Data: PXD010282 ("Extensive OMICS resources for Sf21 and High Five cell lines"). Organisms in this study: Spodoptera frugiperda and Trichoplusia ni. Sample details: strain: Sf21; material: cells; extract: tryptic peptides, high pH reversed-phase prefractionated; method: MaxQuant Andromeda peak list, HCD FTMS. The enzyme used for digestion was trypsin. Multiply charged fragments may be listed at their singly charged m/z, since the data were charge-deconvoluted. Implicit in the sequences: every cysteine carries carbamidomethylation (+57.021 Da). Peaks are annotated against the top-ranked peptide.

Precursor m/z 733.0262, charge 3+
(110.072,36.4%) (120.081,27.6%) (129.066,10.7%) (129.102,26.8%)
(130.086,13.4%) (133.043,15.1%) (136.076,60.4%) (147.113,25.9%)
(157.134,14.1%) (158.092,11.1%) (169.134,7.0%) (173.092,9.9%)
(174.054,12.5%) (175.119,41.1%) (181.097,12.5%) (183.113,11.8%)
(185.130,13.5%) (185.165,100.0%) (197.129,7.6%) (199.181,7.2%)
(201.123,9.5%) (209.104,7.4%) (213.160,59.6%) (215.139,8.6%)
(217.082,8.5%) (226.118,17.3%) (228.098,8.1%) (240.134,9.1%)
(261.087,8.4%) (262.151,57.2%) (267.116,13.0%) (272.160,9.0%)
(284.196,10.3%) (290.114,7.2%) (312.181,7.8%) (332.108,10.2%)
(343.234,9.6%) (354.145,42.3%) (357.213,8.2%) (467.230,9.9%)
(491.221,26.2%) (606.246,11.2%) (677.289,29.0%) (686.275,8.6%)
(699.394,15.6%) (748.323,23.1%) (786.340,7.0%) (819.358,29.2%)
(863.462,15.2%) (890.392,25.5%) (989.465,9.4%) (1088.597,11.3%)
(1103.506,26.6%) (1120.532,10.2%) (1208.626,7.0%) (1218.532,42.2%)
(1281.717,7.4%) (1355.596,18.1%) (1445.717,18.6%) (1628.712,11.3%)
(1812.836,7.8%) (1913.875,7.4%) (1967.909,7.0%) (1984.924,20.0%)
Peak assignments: 175.119 is y1 | 262.151 is y2 | 491.221 is y4 | 606.246 is y5 | 677.289 is y6 | 748.323 is y7 | 819.358 is y8 | 890.392 is y9 | 989.465 is y10 | 1103.506 is y11 | 1218.532 is y12 | 1355.596 is y13 | 1628.712 is y15 | 1812.836 is y17 | 1913.875 is y18 | 1984.924 is y19 | 213.160 is b2 | 284.196 is b3 | 1208.626 is b11 | 158.092 is y1-NH3 | 1967.909 is y19-NH3 | 185.165 is a2 | 157.134 is internal LA-CO | 173.092 is internal AT | 185.130 is internal LA | 357.213 is internal LATA | 110.072 is imm. H | 133.043 is imm. C(cam)
What it could be:
#1 VLATALCLHN[+0.9840]NVAAAADNDSR (confidence 0.95)
#2 VLATALCLHNN[+0.9840]VAAAADNDSR (confidence 0.05)
The site of the modification is ambiguous.
Modified residues: deamidation on N10
Elemental formula: C90H149N29O33S
Calculated monoisotopic mass: 2196.0593 Da
Share of listed intensity explained: 57%
Source protein: Telomerase-binding protein EST1A isoform X1 (LOC118266736, A0A9R0D0I1)
Organism: Spodoptera frugiperda
Order taken from the database: V1-L2, A5-L6, C7-L8, N18-D19